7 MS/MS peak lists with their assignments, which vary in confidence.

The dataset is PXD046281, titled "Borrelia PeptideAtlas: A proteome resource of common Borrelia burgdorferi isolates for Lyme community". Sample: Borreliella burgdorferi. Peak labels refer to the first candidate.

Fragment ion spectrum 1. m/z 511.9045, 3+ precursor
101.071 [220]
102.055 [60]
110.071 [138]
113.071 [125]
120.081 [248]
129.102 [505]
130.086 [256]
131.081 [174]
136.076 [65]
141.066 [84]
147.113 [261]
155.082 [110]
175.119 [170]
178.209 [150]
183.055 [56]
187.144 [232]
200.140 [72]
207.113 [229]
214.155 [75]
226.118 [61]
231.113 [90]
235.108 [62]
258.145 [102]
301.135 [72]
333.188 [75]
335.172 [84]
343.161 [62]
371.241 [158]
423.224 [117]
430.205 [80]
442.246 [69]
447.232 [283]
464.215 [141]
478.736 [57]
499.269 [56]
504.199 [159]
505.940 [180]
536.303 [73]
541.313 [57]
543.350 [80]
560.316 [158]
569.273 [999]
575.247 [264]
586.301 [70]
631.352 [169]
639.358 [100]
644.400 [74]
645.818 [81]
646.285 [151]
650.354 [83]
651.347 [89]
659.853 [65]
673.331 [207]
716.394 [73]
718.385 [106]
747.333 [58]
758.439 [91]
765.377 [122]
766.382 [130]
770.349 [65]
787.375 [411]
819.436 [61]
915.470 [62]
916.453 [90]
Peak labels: nothing assigned
Proposed peptide: unassigned
Neutral mass: 1532.692 Da

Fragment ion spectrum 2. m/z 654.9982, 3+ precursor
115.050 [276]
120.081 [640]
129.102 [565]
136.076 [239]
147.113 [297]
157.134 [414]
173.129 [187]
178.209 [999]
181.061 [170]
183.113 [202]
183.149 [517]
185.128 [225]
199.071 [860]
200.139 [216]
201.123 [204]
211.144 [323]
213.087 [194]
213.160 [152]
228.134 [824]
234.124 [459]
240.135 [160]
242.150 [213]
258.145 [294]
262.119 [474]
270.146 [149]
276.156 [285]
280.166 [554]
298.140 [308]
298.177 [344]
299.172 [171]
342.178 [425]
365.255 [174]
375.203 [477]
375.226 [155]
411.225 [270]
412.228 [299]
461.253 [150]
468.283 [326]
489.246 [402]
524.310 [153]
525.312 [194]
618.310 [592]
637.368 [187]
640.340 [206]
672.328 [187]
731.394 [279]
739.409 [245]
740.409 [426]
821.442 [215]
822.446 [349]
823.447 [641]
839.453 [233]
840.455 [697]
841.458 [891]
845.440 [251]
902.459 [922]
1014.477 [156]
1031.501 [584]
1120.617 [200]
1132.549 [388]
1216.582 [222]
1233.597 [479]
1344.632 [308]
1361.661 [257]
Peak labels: nothing assigned
Proposed peptide: unknown
Neutral mass: 1961.973 Da

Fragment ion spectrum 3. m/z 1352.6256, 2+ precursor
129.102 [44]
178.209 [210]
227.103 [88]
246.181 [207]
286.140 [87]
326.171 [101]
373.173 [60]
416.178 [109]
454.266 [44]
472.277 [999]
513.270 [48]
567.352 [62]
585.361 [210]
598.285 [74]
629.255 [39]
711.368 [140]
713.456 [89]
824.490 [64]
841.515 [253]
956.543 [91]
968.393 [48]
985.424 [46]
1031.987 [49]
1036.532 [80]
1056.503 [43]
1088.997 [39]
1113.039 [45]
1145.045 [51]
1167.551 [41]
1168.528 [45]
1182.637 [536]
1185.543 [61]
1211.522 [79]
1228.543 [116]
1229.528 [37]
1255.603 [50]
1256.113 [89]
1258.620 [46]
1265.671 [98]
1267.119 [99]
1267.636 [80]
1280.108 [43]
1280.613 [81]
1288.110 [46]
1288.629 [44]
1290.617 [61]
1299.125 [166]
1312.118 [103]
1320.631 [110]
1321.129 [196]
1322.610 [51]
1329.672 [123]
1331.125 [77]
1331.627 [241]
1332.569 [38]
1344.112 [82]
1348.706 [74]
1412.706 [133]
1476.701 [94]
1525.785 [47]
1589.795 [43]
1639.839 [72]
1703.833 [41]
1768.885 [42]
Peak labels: y1-H2O = 129.102, int PE = 227.103, y2 = 246.181, int LGD = 286.140, int PEV = 326.171, y4-H2O = 454.266, y4 = 472.277, y5-H2O = 567.352, y5 = 585.361, int PEDQK = 598.285, int PEDQKL = 711.368, y6 = 713.456, y7-NH3 = 824.490, y7 = 841.515, y8 = 956.543, y18²⁺ = 1088.997, y10 = 1182.637, b11 = 1228.543, b11 13C = 1229.528, y22-CH4SO²⁺ = 1256.113, y11-CH4SO = 1265.671, y22²⁺ = 1288.110, y22²⁺ 13C = 1288.629, p-CH4SO²⁺ = 1320.631, p-CH4SO²⁺ 13C = 1321.129, y11 = 1329.672, p-NH3²⁺ = 1344.112, y12-CH4SO = 1412.706, y12 = 1476.701, y13-CH4SO = 1525.785, y13 = 1589.795, y14-CH4SO = 1639.839, y14 = 1703.833, y15-CH4SO = 1768.885
Proposed peptide: (ac)-SLGDLNN(deam)DENLM(ox)M(ox)PEDQKLPEVK (toss-up) or (ac)-SLGDLN(deam)NDENLM(ox)M(ox)PEDQKLPEVK (long shot) or (ac)-SLGDLNNDENLM(ox)M(ox)PEDQKLPEVK selected as M+1 (long shot)
Neutral mass: 2703.237 Da

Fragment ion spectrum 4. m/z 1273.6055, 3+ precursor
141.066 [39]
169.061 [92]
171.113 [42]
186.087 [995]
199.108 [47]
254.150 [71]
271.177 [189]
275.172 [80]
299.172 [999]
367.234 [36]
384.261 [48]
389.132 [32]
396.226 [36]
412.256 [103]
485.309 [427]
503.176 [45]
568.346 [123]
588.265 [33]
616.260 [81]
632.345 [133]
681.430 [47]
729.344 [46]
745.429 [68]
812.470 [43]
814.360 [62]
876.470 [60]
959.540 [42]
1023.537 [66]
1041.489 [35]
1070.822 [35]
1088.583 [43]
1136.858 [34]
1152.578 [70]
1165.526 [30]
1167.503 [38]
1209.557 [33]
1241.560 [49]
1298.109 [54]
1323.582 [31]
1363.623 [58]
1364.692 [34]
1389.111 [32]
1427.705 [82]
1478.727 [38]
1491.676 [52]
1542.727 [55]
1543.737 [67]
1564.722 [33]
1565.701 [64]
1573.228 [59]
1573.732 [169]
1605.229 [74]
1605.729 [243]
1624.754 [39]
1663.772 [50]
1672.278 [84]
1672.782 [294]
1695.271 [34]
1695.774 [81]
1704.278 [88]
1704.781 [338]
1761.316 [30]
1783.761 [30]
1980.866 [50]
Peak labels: nothing assigned
Proposed peptide: unassigned
Neutral mass: 3817.795 Da

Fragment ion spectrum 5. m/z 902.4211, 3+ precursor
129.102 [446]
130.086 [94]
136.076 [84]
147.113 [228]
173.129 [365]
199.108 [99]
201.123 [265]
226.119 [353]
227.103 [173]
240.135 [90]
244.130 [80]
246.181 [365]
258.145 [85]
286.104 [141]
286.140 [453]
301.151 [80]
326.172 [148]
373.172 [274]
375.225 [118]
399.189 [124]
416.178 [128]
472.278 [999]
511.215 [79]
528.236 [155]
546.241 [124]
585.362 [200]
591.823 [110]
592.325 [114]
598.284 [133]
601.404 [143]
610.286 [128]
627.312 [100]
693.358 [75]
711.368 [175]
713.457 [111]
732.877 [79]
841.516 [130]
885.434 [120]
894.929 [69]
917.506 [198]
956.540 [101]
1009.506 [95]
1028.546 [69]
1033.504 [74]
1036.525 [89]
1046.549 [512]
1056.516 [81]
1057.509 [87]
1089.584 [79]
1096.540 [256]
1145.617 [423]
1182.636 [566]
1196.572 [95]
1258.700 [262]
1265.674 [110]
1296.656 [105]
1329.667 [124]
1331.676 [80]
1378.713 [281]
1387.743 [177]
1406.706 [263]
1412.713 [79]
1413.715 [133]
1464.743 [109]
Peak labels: nothing assigned
Proposed peptide: unknown
Neutral mass: 2704.241 Da

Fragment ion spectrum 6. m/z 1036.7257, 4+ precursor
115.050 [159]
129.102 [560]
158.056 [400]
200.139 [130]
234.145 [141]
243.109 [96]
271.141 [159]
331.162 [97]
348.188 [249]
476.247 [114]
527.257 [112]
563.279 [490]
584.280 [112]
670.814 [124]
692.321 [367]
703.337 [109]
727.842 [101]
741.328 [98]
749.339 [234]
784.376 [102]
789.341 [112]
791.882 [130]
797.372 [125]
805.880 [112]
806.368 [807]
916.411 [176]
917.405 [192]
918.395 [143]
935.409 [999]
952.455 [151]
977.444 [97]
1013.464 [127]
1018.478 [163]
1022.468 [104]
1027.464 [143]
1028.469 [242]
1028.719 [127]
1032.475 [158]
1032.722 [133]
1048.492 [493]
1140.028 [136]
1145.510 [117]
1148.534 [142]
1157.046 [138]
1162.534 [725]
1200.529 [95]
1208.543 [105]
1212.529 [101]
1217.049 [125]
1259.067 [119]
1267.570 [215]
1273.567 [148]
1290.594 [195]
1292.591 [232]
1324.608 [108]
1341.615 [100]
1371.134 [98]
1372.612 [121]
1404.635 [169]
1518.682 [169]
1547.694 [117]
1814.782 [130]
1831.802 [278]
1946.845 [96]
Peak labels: nothing assigned
Proposed peptide: no peptide assigned
Neutral mass: 4142.874 Da

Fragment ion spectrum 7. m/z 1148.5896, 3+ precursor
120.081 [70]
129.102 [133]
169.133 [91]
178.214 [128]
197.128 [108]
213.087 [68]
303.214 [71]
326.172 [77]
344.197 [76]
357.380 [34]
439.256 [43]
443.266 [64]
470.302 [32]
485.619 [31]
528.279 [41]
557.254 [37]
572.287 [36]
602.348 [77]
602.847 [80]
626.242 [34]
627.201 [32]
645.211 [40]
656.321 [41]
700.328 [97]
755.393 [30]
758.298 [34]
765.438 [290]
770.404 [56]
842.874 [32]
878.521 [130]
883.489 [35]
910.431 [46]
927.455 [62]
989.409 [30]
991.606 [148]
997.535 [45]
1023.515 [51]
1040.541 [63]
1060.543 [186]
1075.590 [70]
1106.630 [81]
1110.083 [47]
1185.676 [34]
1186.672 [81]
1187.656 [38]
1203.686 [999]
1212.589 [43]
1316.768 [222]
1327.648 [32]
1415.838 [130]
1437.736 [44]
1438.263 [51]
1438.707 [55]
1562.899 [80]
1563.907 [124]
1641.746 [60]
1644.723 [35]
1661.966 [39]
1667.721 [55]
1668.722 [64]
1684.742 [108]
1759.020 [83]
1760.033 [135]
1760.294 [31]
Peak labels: imm. F = 120.081, y1-H2O = 129.102, int PV-CO = 169.133, int PV = 197.128, int DP = 213.087, y2 = 303.214, int IPD = 326.172, int PVF = 344.197, int IPDI = 439.256, int PVFV = 443.266, int KVEI = 470.302, y10²⁺ = 602.348, y10²⁺ 13C = 602.847, y6 = 765.438, b15²⁺ = 842.874, y7 = 878.521, b8-NH3 = 910.431, b8 = 927.455, y8 = 991.606, b9-NH3 = 1023.515, b9 = 1040.541, y9 = 1106.630, y10-H2O = 1185.676, y10-NH3 = 1186.672, y10-NH3 13C = 1187.656, y10 = 1203.686, b11 = 1212.589, y11 = 1316.768, y12 = 1415.838, y13 = 1562.899, y13 13C = 1563.907, y14 = 1661.966, b15-NH3 = 1667.721, b15-NH3 13C = 1668.722, b15 = 1684.742, y15 = 1759.020, y15 13C = 1760.033
Proposed peptide: (ac)-NGEKVEIN(deam)IGDNENDPVFVIPDILPHLDRK selected as M+1 (likely) or (ac)-N(deam)GEKVEINIGDN(deam)ENDPVFVIPDILPHLDRK (long shot) or (ac)-N(deam)GEKVEINIGDNEN(deam)DPVFVIPDILPHLDRK (long shot)
Neutral mass: 3442.747 Da (M+1 peak)